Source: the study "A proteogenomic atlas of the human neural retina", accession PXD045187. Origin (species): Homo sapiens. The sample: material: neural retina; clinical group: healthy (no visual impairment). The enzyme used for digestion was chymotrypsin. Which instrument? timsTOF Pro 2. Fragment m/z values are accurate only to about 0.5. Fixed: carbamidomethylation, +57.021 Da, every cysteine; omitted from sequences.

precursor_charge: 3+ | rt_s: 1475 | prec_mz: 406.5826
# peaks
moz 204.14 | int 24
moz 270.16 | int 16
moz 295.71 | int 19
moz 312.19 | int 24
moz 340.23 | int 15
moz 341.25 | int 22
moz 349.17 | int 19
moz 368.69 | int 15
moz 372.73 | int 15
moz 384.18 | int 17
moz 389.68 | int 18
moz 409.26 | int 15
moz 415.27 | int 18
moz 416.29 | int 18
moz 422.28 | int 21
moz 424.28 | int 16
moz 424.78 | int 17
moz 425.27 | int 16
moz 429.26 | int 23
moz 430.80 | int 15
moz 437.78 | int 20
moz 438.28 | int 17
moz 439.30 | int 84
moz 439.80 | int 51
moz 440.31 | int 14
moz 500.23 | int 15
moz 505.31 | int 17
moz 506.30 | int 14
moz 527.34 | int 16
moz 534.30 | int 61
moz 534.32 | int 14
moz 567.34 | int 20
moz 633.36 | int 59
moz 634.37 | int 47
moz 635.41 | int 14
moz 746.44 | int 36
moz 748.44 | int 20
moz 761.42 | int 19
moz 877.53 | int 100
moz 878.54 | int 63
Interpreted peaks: 270.16 -> y5²⁺, 341.25 -> b3, 437.78 -> b8²⁺, 438.28 -> b4, 439.30 -> y8²⁺, 534.32 -> b5-H2O, 877.53 -> y8, 878.54 -> y8 iso1
Best match: LNIPNKGHVLL
Posterior probability: 85%
Modifications: none; Precursor mass error: -2.6 ppm; Share of listed intensity explained: 32%; Cleavages seen: 4 of 10; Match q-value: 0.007; Taxon: Homo sapiens; Precursor neutral mass: 1216.726 Da